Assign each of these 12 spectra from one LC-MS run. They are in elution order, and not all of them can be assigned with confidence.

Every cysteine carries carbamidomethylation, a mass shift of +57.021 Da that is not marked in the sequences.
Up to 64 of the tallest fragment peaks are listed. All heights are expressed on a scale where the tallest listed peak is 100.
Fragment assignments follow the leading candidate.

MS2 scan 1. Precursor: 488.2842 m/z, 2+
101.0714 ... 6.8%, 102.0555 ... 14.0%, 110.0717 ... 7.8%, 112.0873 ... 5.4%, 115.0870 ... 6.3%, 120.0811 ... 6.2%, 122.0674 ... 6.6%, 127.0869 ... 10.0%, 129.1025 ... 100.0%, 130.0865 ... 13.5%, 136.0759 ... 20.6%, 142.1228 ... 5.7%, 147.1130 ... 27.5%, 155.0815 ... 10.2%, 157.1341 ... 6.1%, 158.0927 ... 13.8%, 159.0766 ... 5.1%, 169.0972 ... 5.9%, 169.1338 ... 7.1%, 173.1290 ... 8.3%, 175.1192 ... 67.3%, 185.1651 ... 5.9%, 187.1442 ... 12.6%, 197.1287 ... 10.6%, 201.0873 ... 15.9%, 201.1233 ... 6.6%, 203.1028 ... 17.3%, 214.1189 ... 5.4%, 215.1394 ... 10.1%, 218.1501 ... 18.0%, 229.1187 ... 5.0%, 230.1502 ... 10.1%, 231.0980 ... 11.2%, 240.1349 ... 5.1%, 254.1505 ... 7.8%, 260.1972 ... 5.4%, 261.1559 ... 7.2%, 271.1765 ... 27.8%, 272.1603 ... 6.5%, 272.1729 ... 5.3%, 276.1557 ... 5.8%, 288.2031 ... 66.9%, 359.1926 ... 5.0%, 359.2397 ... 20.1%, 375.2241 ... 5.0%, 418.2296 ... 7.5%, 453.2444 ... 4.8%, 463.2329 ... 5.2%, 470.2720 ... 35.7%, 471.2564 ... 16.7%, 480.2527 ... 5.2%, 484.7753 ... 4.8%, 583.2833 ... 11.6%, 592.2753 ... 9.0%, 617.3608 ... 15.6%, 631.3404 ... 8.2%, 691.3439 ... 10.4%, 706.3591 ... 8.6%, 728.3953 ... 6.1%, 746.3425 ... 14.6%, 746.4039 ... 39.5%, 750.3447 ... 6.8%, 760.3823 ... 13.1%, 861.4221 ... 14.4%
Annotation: -
Top candidate: no peptide assigned

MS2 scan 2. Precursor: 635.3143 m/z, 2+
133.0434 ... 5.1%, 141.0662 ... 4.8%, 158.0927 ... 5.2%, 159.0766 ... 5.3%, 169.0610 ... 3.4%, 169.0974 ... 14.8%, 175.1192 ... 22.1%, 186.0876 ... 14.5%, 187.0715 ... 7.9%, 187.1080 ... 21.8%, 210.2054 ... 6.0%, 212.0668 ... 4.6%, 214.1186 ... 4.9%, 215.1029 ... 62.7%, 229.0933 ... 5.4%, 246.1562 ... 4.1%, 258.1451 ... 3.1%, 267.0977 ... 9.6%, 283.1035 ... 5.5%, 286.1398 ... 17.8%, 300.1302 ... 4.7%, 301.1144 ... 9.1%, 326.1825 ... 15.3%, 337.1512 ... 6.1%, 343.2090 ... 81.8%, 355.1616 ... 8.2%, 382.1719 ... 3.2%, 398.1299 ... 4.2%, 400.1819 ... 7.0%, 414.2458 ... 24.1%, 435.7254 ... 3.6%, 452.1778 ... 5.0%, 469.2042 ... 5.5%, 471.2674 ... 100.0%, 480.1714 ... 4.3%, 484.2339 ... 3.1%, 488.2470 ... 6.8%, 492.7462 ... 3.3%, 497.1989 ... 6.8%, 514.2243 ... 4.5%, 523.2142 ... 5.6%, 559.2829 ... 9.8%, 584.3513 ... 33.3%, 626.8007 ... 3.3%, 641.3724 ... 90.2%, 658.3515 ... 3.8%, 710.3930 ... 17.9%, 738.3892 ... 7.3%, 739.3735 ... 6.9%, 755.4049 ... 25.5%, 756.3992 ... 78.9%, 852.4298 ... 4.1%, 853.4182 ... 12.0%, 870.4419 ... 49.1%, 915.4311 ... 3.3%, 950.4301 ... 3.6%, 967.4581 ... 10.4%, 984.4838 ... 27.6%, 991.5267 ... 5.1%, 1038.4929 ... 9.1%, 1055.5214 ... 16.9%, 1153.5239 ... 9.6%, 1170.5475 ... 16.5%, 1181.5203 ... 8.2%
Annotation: -
Top candidate: no reliable match

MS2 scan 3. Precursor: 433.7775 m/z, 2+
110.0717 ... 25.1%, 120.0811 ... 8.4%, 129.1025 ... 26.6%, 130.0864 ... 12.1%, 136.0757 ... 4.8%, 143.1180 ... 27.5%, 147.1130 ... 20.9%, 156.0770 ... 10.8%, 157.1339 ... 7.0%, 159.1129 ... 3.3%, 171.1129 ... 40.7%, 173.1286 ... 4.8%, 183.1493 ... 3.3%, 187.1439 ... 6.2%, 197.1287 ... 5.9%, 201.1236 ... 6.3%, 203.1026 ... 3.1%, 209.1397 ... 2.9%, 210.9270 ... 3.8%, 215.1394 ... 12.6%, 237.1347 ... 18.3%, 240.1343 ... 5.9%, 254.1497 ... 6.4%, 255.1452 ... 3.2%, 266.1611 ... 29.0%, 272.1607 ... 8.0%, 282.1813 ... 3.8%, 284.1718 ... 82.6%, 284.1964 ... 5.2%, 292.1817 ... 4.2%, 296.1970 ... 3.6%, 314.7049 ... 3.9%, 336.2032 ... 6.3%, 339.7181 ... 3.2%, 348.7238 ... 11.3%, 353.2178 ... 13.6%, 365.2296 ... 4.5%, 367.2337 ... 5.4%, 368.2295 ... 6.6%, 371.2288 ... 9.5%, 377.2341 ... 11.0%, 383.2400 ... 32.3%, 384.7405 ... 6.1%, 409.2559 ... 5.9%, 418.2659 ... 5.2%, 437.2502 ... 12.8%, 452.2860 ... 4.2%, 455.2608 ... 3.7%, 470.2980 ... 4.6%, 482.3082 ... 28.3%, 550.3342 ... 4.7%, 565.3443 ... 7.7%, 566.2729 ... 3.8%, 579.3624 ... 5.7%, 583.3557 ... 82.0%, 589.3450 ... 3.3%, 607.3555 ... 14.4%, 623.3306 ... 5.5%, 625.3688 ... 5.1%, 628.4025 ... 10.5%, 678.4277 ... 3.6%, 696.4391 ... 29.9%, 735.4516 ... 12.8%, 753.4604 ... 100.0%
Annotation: 110.07 = imm. H, 129.10 = y1-H2O, 130.09 = y1-NH3, 143.12 = a2, 147.11 = y1, 171.11 = b2, 173.13 = int(TV-CO), 187.14 = int(LT-CO), 197.13 = int(LT-H2O), 201.12 = int(TV), 209.14 = int(VH-CO), 215.14 = int(LT), 237.13 = int(VH), 254.15 = int(GLT-H2O), 266.16 = y2-H2O, 272.16 = int(GLT), 284.17 = y2, 284.20 = b3, 292.18 = y5++, 336.20 = int(VVH), 339.72 = y6-H2O++, 348.72 = y6++, 365.23 = y3-H2O, 367.23 = b4-H2O, 368.23 = y7-H2O++, 371.23 = int(GLTV), 377.23 = y7++, 383.24 = y3, 437.25 = int(TVVH), 482.31 = y4, 565.34 = y5-H2O, 583.36 = y5, 678.43 = y6-H2O, 696.44 = y6, 735.45 = y7-H2O, 753.46 = y7
Top candidate: LGLTVVHK
P(correct): 0.99

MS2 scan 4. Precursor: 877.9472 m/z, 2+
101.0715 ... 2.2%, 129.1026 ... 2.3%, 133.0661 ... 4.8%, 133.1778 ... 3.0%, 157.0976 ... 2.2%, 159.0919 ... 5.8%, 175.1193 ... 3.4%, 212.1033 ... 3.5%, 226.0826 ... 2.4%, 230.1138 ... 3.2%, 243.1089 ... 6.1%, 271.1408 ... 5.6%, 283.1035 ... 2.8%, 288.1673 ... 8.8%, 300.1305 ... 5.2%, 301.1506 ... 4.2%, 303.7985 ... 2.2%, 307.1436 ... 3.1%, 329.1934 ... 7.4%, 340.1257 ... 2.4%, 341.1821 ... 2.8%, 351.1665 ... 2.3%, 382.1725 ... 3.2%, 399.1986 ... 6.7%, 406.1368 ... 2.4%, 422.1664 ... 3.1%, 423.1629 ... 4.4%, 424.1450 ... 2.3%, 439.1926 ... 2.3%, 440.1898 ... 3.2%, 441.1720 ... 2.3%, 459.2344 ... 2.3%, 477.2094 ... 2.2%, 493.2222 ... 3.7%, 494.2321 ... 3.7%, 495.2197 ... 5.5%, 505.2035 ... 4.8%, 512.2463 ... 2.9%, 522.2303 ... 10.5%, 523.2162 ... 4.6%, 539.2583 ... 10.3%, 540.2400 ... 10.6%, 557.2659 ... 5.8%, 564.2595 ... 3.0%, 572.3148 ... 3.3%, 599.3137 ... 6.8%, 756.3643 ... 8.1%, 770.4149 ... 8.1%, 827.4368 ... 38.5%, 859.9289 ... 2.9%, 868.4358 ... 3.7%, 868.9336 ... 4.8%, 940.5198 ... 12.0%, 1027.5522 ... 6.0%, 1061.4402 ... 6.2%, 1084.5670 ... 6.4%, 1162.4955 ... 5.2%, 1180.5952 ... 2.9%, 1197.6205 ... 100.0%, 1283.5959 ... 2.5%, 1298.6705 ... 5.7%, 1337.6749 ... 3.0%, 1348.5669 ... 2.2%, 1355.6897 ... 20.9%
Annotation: -
Top candidate: no peptide assigned

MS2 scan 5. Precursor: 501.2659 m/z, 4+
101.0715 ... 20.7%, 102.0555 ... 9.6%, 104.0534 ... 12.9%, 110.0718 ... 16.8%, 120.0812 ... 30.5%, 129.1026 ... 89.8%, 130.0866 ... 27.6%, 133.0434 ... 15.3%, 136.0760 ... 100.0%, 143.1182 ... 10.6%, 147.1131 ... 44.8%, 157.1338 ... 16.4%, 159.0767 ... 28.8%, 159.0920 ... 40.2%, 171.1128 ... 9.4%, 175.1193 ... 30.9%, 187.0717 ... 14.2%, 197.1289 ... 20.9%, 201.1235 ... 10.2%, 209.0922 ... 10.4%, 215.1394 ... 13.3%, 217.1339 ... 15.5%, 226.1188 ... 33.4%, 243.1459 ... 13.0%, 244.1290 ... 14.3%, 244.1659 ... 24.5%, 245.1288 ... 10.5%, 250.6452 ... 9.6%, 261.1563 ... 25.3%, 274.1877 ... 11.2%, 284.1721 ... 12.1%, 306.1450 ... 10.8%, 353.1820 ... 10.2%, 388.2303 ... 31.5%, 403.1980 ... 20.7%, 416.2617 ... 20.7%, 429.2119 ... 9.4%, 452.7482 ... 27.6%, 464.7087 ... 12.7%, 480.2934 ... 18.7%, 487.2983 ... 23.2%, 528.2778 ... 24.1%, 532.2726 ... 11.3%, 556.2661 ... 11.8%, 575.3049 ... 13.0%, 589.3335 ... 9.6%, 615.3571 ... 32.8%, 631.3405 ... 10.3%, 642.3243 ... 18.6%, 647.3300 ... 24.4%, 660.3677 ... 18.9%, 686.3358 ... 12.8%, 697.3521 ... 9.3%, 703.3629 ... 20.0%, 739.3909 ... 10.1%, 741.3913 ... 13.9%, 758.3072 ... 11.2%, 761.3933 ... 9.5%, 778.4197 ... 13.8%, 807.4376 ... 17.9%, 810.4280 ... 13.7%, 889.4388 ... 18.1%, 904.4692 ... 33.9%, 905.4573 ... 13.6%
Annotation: 102.06 = imm. E, 136.08 = imm. Y, 159.08 = a2, 175.12 = y1, 187.07 = b2, 274.19 = y2, 388.23 = y3, 429.21 = b4, 528.28 = b5, 615.36 = y5, 697.35 = int(PEDKNI), 761.39 = y6-NH3, 778.42 = y6, 905.46 = b16-H2O++
Top candidate: DANKVPEDKNIYNLNVR
P(correct): 0.99

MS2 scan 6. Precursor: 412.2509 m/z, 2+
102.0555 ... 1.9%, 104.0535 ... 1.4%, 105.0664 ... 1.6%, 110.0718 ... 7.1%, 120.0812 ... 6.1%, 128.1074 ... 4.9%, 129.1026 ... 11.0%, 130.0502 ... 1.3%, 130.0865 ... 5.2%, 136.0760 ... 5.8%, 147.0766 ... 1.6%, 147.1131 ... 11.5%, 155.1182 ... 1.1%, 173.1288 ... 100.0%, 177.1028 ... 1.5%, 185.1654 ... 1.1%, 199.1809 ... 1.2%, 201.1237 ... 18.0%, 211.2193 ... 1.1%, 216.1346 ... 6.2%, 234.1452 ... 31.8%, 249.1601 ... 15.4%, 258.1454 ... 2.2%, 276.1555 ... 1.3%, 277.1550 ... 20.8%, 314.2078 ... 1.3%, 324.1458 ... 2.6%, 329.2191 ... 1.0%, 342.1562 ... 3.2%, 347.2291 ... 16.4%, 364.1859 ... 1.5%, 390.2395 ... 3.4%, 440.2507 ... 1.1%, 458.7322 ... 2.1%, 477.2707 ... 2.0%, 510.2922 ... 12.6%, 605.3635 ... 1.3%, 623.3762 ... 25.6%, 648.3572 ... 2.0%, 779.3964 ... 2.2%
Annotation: 129.10 = y1-H2O, 130.09 = y1-NH3, 136.08 = imm. Y, 147.11 = y1, 173.13 = a2, 201.12 = b2, 216.13 = y2-H2O, 234.15 = y2, 249.16 = int(LY-CO), 277.16 = int(LY), 314.21 = b3, 329.22 = y3-H2O, 347.23 = y3, 364.19 = int(YIS), 390.24 = int(ILY), 477.27 = b4, 510.29 = y4, 605.36 = y5-H2O, 623.38 = y5
Top candidate: SILYISK
P(correct): 0.70
Runners-up: SLLYISK 0.05
The sequence fits with Ile and with Leu.

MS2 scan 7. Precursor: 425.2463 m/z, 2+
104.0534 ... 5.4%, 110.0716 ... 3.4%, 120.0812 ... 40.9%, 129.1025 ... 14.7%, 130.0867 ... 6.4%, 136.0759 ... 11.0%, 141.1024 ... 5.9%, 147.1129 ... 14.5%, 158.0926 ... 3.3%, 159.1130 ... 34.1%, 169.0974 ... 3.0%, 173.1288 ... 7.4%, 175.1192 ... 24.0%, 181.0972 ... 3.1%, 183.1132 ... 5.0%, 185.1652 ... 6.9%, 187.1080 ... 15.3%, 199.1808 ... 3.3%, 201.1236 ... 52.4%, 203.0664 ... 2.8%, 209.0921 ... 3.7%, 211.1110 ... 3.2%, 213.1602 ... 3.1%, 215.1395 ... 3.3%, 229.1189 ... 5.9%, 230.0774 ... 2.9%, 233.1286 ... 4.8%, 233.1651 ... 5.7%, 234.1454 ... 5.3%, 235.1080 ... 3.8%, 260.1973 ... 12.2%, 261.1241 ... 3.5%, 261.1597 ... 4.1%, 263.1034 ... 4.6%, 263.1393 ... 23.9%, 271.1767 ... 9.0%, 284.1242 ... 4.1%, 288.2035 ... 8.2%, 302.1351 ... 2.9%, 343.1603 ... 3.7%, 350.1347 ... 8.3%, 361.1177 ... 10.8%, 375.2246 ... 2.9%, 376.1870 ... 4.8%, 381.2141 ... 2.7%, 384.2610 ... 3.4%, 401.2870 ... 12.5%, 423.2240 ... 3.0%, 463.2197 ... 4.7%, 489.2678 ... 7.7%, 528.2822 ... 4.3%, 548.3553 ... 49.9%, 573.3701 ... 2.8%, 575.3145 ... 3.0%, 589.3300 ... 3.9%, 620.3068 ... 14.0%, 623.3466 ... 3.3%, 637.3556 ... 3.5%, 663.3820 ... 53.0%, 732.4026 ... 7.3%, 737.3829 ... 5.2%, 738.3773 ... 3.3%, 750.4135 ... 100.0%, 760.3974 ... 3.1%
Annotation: 120.08 = imm. F, 158.09 = y1-NH3, 159.11 = a2, 169.10 = b2-H2O, 175.12 = y1, 187.11 = b2, 203.07 = int(SD), 233.17 = int(FL-CO), 235.11 = int(DF-CO), 261.16 = int(FL), 263.10 = int(DF), 271.18 = y2-NH3, 284.12 = b3-H2O, 288.20 = y2, 302.14 = b3, 350.13 = int(SDF), 376.19 = int(DFL), 384.26 = y3-NH3, 401.29 = y3, 463.22 = int(SDFL), 489.27 = int(DFLI), 548.36 = y4, 663.38 = y5, 732.40 = y6-H2O, 750.41 = y6
Top candidate: VSDFLIR
P(correct): 0.95

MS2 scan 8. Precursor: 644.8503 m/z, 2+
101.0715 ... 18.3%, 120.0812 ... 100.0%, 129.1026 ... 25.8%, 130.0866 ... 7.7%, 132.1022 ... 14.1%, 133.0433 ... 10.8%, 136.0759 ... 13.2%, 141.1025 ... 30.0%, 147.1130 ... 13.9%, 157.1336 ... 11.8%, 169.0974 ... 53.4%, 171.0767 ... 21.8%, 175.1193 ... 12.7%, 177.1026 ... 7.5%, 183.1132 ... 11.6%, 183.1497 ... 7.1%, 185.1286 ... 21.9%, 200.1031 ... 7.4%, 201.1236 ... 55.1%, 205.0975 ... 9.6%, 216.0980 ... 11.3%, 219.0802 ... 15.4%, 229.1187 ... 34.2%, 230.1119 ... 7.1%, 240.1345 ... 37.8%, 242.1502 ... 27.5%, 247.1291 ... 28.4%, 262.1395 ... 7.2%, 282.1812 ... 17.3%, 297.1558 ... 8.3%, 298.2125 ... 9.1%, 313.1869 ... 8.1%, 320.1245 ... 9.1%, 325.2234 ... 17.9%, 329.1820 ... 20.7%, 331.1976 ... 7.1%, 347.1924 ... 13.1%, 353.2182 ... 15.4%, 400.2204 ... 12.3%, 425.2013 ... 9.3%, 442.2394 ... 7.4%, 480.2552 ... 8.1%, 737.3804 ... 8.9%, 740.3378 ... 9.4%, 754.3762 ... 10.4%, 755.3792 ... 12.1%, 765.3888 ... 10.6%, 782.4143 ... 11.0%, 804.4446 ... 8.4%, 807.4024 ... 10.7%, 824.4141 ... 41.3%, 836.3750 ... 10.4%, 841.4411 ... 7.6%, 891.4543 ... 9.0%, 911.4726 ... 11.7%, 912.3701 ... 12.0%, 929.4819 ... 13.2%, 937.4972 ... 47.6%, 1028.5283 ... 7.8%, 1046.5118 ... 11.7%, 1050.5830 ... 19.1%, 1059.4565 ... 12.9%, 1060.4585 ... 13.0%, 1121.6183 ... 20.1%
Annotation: -
Top candidate: no reliable match

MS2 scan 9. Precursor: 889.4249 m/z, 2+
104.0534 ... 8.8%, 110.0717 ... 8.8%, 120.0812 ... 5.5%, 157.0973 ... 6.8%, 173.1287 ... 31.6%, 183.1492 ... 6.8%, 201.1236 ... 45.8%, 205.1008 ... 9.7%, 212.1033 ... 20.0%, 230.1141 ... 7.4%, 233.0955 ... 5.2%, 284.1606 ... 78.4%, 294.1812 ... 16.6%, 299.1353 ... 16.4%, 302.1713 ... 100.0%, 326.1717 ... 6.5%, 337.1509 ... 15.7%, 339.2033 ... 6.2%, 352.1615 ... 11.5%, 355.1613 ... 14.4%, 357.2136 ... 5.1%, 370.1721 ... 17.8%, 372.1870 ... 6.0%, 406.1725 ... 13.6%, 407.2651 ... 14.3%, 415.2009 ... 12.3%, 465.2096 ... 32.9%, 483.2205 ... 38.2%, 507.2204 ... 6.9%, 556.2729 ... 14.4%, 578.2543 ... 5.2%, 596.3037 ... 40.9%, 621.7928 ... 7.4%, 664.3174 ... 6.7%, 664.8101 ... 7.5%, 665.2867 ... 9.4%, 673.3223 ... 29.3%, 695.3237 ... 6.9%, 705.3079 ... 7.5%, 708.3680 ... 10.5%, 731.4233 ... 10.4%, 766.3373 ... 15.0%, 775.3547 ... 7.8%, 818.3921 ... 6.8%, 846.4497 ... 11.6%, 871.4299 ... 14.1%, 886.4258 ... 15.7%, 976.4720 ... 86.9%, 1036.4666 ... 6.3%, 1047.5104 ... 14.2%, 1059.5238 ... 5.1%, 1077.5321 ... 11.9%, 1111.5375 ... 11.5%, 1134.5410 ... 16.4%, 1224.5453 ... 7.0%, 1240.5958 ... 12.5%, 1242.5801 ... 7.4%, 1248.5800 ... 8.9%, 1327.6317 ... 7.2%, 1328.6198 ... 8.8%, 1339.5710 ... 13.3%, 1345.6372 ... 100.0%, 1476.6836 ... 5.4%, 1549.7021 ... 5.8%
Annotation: -
Top candidate: no reliable match

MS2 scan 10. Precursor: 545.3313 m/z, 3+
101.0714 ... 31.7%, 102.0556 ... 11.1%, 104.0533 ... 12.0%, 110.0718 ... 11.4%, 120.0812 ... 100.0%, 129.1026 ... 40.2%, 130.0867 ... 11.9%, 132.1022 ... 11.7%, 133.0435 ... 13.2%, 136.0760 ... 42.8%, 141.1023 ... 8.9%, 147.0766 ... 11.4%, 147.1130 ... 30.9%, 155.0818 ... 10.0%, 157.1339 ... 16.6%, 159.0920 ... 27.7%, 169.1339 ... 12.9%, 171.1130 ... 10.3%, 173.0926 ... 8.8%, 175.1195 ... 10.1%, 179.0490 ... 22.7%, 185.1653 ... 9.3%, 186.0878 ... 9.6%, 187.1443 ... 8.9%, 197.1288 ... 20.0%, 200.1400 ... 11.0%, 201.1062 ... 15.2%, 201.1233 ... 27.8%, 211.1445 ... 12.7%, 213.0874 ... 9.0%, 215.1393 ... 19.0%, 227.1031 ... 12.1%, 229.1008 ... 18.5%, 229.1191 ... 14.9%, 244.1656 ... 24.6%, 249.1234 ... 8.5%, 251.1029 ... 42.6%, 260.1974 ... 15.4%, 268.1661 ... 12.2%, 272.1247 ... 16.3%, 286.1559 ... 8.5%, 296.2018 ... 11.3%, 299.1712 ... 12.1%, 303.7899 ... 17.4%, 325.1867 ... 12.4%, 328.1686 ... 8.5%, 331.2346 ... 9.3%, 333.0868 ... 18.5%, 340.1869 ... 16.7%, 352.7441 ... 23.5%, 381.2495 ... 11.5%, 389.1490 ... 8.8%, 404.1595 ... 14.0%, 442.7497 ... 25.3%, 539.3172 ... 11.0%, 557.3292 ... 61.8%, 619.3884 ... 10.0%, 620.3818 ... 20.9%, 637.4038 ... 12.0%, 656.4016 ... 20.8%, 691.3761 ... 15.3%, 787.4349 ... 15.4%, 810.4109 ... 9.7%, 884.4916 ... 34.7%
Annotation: 101.07 = a1, 102.06 = imm. E, 104.05 = imm. M, 129.10 = y1-H2O, 130.09 = y1-NH3, 147.11 = y1, 200.14 = y2-H2O, 201.12 = y2-NH3, 268.17 = int(PGL), 328.17 = int(PMV), 331.23 = y3, 340.19 = int(PEL), 381.25 = int(PGLL), 442.75 = y8++, 557.33 = y5, 619.39 = b6-H2O, 620.38 = b6-NH3, 637.40 = b6, 656.40 = y6, 787.43 = y7, 884.49 = y8
Top candidate: QLKPGLLPMVPELAK
P(correct): 0.98

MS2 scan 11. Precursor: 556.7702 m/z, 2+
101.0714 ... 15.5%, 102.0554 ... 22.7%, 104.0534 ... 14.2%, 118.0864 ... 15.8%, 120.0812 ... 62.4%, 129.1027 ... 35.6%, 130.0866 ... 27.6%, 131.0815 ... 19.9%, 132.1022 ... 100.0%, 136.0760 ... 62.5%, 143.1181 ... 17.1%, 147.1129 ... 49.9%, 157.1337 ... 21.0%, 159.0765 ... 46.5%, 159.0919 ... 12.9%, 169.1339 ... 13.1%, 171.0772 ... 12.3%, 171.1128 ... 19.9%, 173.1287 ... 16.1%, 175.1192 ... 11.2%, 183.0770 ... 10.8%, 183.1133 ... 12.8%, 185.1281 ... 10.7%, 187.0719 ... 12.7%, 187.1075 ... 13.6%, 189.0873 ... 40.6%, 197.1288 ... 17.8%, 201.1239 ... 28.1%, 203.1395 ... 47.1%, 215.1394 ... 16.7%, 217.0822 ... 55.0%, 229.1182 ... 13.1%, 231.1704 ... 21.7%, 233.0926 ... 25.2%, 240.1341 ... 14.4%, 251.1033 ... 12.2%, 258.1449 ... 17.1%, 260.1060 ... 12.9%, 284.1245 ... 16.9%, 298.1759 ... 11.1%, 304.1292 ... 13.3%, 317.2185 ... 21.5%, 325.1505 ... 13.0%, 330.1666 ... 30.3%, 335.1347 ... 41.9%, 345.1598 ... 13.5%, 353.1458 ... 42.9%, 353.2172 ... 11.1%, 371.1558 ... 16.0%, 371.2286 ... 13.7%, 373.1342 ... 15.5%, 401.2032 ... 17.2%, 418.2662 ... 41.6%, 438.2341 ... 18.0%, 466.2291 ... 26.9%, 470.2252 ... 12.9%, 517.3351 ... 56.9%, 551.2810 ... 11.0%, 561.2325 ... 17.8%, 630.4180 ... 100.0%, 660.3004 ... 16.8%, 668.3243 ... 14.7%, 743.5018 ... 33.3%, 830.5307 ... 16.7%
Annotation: -
Top candidate: unassigned

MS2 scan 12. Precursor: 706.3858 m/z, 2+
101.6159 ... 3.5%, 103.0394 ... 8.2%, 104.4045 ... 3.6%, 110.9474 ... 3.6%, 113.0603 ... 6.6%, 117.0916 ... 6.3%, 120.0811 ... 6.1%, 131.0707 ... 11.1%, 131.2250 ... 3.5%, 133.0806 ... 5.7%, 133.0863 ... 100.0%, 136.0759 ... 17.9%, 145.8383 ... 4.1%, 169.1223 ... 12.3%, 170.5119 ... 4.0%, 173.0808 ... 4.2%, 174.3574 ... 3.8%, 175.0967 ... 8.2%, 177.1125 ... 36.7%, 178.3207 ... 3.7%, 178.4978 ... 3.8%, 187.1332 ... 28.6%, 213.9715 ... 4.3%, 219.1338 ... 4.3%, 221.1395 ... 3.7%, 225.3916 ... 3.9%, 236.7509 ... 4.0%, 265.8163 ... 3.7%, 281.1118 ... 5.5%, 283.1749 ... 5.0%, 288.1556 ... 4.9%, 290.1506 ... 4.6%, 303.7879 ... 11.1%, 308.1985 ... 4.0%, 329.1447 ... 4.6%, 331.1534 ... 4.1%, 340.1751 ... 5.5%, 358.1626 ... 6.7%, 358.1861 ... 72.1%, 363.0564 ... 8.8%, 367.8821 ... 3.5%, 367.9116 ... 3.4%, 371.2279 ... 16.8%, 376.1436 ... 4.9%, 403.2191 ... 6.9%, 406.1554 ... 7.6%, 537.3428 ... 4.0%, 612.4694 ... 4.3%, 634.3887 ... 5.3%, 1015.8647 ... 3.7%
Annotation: -
Top candidate: no confident match

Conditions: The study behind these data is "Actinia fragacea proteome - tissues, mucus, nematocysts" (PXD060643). Source species: Actinia fragacea. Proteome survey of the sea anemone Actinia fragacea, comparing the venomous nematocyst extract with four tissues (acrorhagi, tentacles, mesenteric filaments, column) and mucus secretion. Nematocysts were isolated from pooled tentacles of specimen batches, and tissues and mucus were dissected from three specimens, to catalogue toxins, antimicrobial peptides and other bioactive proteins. Recorded for this sample: extract: SDT buffer protein extract, trypsin digest. Proteolysis was carried out with trypsin. Spectra were acquired by HCD fragmentation; the instrument was Q Exactive HF.